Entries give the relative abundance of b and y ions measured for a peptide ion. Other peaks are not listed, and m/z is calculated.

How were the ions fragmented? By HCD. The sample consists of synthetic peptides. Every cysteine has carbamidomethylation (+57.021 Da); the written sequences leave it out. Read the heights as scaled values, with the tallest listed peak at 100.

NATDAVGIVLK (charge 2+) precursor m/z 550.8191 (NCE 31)
147.113	22	y1
186.087	46	b2
260.197	22	y2
287.135	7	b3
359.265	22	y3
472.349	4	y4
529.371	51	y5
628.439	34	y6
699.476	41	y7
814.503	70	y8
841.441	8	b9
915.551	100	y9
986.588	7	y10

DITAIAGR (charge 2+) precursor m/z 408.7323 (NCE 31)
175.119	9	y1
208.634	1	y4^2+
229.118	17	b2
232.140	6	y2
303.178	23	y3
330.166	5	b3
401.203	1	b4
416.262	39	y4
487.299	35	y5
588.346	100	y6

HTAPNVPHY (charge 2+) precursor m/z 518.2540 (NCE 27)
182.081	3	y1
239.114	68	b2
310.151	16	b3
310.661	4	b6^2+
319.140	24	y2
359.188	4	b7^2+
363.682	4	y6^2+
416.193	100	y3
427.717	64	b8^2+
515.261	5	y4
521.247	7	b5
620.315	56	b6
629.304	2	y5
717.368	13	b7
726.357	42	y6
797.394	64	y7
854.427	2	b8
898.442	40	y8

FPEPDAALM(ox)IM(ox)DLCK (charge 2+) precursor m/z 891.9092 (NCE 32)
147.113	16	y1
245.128	100	b2
307.143	68	y2
374.171	99	b3
420.228	32	y3
471.224	2	b4
535.254	28	y4
586.251	18	b5
657.288	12	b6
682.290	34	y5
705.327	76	y12^2+
769.849	2	y13^2+
795.374	32	y6
818.375	20	y14^2+
841.409	17	b8
942.409	35	y7
988.444	17	b9
1055.493	36	y8
1101.529	11	b10
1126.531	23	y9
1197.568	18	y10
1312.595	15	y11
1363.591	8	b12
1409.647	68	y12
1476.675	2	b13
1538.690	11	y13

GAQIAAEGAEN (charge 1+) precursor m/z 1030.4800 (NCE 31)
129.066	19	b2
257.124	100	b3
262.103	19	y2
370.208	41	b4
390.162	16	y4
441.246	53	b5
512.283	45	b6
519.205	18	y5
590.242	27	y6
641.325	22	b7
661.279	18	y7
698.347	25	b8
769.384	21	b9
898.427	14	b10

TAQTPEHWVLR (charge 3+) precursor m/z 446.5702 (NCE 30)
173.092	44	b2
175.119	29	y1
288.203	12	y2
301.151	8	b3
355.708	39	y5^2+
387.271	21	y3
420.230	3	y6^2+
468.756	100	y7^2+
519.280	60	y8^2+
573.351	49	y4
583.309	6	y9^2+
618.828	15	y10^2+
710.410	38	y5
839.452	17	y6
936.505	82	y7
1037.553	11	y8

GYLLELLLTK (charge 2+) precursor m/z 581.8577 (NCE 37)
147.113	21	y1
221.092	100	b2
248.160	62	y2
334.176	41	b3
361.245	56	y3
447.260	3	b4
474.329	33	y4
553.347	1	y9^2+
576.303	1	b5
587.413	35	y5
716.455	66	y6
829.539	69	y7
942.623	23	y8

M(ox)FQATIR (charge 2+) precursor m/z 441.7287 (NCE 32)
175.119	42	y1
288.203	15	y2
295.111	10	b2
389.251	35	y3
423.170	9	b3
460.288	90	y4
588.346	100	y5
735.415	37	y6

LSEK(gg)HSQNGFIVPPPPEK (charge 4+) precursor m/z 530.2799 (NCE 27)
147.113	3	y1
201.123	3	b2
284.160	3	y5^2+
332.687	51	y6^2+
373.208	3	y3
382.221	2	y7^2+
470.261	20	y4
519.752	2	b8^2+
548.263	10	b9^2+
567.314	30	y5
621.797	62	b10^2+
664.366	100	y6
678.339	61	b11^2+
727.873	10	b12^2+
763.435	3	y7
924.453	1	b7
959.495	1	y16^2+
1095.518	1	b9
1242.586	4	b10

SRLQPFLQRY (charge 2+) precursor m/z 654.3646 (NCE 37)
182.081	6	y1
244.140	22	b2
291.672	10	b5^2+
338.182	6	y2
357.224	16	b3
365.206	6	b6^2+
412.227	4	y6^2+
421.748	2	b7^2+
466.241	9	y3
485.283	57	b4
563.828	13	b9^2+
579.325	9	y4
582.336	2	b5
610.849	3	y9^2+
726.393	10	y5
729.404	38	b6
823.446	100	y6
842.488	32	b7
951.505	18	y7
970.547	21	b8
1064.589	33	y8

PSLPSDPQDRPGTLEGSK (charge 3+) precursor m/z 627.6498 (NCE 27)
147.113	1	y1
185.092	13	b2
291.166	2	y3
298.176	9	b3
597.288	6	b6
642.831	46	y12^2+
700.344	2	y13^2+
743.860	5	y14^2+
788.415	1	y8
792.387	100	y15^2+
848.929	14	y16^2+
892.445	16	y17^2+
944.516	2	y9
1284.654	1	y12

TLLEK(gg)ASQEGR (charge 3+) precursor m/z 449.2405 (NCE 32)
175.119	5	y1
215.139	60	b2
232.140	25	y2
328.223	3	b3
361.183	24	y3
445.228	24	y7^2+
457.266	1	b4
489.242	24	y4
509.749	7	y8^2+
557.791	2	b9^2+
566.291	12	y9^2+
576.274	76	y5
647.311	100	y6
889.449	37	y7
1018.491	10	y8

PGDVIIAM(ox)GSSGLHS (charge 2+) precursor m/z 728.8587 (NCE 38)
155.081	9	b2
243.109	33	y2
270.108	100	b3
356.193	4	y3
369.177	61	b4
413.214	6	y4
482.261	16	b5
500.246	5	y5
587.278	3	y6
594.308	1	y12^2+
595.345	2	b6
644.300	9	y7
791.335	2	y8
862.372	6	y9
957.471	2	b10
975.456	4	y10
1088.541	2	y11